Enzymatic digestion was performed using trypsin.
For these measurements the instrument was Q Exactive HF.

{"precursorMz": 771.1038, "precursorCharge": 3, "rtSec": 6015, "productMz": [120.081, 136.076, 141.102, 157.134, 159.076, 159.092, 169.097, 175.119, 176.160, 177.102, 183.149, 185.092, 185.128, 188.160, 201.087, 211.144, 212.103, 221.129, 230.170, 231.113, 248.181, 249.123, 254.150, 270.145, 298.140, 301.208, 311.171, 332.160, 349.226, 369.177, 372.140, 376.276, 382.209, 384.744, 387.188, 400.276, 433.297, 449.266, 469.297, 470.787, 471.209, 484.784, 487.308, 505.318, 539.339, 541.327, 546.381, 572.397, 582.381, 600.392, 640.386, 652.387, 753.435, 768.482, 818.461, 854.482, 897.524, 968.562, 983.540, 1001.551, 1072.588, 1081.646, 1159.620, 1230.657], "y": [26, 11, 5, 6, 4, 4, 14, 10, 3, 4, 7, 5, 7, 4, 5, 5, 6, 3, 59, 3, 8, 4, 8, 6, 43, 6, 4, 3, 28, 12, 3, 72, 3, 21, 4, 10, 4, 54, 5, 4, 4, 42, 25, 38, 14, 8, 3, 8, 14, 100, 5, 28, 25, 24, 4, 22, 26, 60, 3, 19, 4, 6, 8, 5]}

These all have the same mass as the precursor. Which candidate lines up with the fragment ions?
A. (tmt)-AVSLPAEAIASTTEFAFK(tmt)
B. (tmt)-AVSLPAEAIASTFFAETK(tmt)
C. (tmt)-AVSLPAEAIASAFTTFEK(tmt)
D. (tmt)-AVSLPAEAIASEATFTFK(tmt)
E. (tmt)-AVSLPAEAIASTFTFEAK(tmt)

Candidate C: (tmt)-AVSLPAEAIASAFTTFEK(tmt). Matched b and y fragment ions: 12 for A, 12 for B, 17 for C, 12 for D and 12 for E.

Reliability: near certain, 99%
Peaks accounted for: 600.392 (b4), 376.276 (y1), 968.562 (b8), 230.170 (intact tag), 298.140 (int(PAE)), 505.318 (y2), 652.387 (y3), 120.081 (imm. F), 897.524 (b7), 487.308 (b3), 753.435 (y4), 768.482 (b6), 854.482 (y5), 1001.551 (y6), 582.381 (b4-18), 169.097 (int(PA)), 369.177 (int(PAEA)), 400.276 (b2), 572.397 (a4), 1159.620 (y8), 183.149 (int(LP-28)), 185.128 (int(AI)), 1081.646 (b9), 301.208 (b1), 157.134 (int(AI-28)), 1230.657 (y9), 141.102 (int(PA-28)), 201.087 (int(AE)), 469.297 (b3-18), 211.144 (int(LP)), 249.123 (int(FT)), 1072.588 (y7), 159.076 (int(AS)), 221.129 (int(FT-28)), 231.113 (int(FT-18)), 983.540 (y6-18)